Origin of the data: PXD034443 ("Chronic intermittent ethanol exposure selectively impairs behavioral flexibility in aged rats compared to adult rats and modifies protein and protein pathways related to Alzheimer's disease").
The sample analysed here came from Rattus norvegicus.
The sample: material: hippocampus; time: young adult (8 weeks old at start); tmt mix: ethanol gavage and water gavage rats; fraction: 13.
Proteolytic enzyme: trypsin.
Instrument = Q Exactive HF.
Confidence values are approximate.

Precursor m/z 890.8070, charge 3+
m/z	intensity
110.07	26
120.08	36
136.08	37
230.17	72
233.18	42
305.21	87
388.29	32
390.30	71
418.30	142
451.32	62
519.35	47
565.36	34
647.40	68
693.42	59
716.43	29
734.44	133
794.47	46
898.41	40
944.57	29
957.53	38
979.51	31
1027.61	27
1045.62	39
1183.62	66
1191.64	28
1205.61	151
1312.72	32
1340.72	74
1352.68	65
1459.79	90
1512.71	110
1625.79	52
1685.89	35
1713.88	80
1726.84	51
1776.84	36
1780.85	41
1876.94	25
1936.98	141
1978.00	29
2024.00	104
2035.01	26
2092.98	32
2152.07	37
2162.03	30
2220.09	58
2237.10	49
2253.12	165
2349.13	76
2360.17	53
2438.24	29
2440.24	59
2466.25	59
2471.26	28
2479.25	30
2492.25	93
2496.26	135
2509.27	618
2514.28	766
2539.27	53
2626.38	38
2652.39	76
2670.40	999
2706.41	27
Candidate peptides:
  [+304.2071]-ITQSPLTIC[+57.0215]FPEYTGANK[+304.2071] with a sodium ion in place of a proton (+21.982 Da); the site is not settled: high, 90%
Observed mass: 2669.399 Da
Peak assignments:
110.07	26	n/a
120.08	36	Imm-F
136.08	37	Imm-Y
230.17	72	n/a
233.18	42	n/a
305.21	87	whole tag
388.29	32	n/a
390.30	71	a1
418.30	142	b1
451.32	62	y1
519.35	47	b2
565.36	34	y2
647.40	68	b3
693.42	59	y4
716.43	29	b4-H2O
734.44	133	b4
794.47	46	y5
898.41	40	n/a
944.57	29	b6
957.53	38	y6
979.51	31	n/a
1027.61	27	b7-H2O
1045.62	39	b7
1183.62	66	n/a
1191.64	28	n/a
1205.61	151	y8
1312.72	32	n/a
1340.72	74	n/a
1352.68	65	y9
1459.79	90	n/a
1512.71	110	y10
1625.79	52	y11
1685.89	35	a12
1713.88	80	b12
1726.84	51	y12
1776.84	36	n/a
1780.85	41	n/a
1876.94	25	b13
1936.98	141	y14
1978.00	29	b14
2024.00	104	y15
2035.01	26	b15
2092.98	32	n/a
2152.07	37	y16
2162.03	30	n/a
2220.09	58	b17
2237.10	49	n/a
2253.12	165	y17
2349.13	76	n/a
2360.17	53	n/a
2438.24	29	n/a
2440.24	59	n/a
2466.25	59	n/a
2471.26	28	n/a
2479.25	30	n/a
2492.25	93	n/a
2496.26	135	n/a
2509.27	618	n/a
2514.28	766	n/a
2539.27	53	n/a
2626.38	38	n/a
2652.39	76	n/a
2670.40	999	precursor
2706.41	27	n/a